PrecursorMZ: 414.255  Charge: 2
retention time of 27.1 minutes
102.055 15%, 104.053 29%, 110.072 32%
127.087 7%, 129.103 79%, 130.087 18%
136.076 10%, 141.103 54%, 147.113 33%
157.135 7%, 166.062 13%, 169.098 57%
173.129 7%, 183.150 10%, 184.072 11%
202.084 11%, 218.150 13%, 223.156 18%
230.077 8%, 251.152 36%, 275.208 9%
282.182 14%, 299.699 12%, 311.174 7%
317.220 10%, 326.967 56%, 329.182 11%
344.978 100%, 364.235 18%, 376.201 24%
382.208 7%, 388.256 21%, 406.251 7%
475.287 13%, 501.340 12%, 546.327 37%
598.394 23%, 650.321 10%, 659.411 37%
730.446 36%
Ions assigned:
- y1, 147.11
- y2, 218.15
- y5, 475.29
- y6, 546.33
- y7, 659.41
- y8, 730.45
- b2, 169.10
- b3, 282.18
- y1-H2O, 129.10
- y1-NH3, 130.09
- a2, 141.10
- internal IAGS, 329.18
Likeliest peptide: PAIAGSLAK
P(correct): 99%
Bond coverage: 6 of 8
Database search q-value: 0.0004
Protein's organism: Saccharomyces cerevisiae
Measured neutral mass: 826.495 Da
Peptide ends: one end was not made by the enzyme
Residues the ladder does not order: G5-L7

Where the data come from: The sample derives from Saccharomyces cerevisiae. Experimental condition: material: mitochondria; genotype: wild type; method: Orbitrap Exploris 480, DDA positive mode. The peptides come from proteins digested with trypsin. Fragmentation technique: HCD.